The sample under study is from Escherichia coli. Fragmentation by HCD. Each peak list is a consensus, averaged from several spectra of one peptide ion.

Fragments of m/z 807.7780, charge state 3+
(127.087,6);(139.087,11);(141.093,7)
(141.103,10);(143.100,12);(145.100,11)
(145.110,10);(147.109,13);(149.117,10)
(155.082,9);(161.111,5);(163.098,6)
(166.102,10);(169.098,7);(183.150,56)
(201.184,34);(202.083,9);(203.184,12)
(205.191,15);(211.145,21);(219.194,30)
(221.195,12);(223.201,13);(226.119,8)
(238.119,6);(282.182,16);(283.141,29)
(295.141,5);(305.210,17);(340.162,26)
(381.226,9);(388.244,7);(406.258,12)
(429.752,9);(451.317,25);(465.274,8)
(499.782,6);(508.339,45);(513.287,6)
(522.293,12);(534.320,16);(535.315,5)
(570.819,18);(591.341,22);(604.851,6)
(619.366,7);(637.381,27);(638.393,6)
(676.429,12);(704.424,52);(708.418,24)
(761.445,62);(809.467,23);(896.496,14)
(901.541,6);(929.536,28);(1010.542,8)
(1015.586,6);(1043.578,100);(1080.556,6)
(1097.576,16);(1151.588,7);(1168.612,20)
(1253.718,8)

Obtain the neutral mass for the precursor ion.
(m/z − 1.00728) × 3 = 2420.312 Da.

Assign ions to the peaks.
y1 +K[+304.2054] = 451.317 | y2 +G = 508.339 | y3 +E = 637.381 | y4 +A = 708.418 | y5 +T = 809.467 | y6 +S = 896.496 | y7 +N = 1010.542 | y8 +S = 1097.576 | y9 +A = 1168.612 | b1 +[+304.2054]-T = 406.258 | b2 +Q = 534.320 | b3 +G = 591.341 | b4 +L = 704.424 | b5 +G = 761.445 | b7 +PA = 929.536 | b8 +N = 1043.578 | b10 +PI = 1253.718 | y3-H2O = 619.366 | y8-NH3 = 1080.556 | y9-NH3 = 1151.588 | a4 = 676.429 | a7 = 901.541 | a8 = 1015.586 | int GP-CO = 127.087 | int PA-CO = 141.103 | int GP = 155.082 | int PA = 169.098 | int PI-CO = 183.150 | int SN = 202.083 | int PI = 211.145 | int GPA = 226.119 | int PIA = 282.182 | int PAN = 283.141 | int GPAN = 340.162 | tag ion = 305.210 | b2 isotope = 535.315 | y3 isotope = 638.393

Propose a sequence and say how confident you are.
#1 [+304.2054]-TQGLGPANPIASNSTAEGK[+304.2054]: firm

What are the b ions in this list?
b1, b2, b3, b4, b5, b7, b8 and b10.

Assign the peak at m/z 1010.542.
The peak at m/z 1010.542 is assigned to y7, which represents the last 7 residues (NSTAEGK), charge 1+.

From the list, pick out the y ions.
y1, y2, y3, y4, y5, y6, y7, y8 and y9.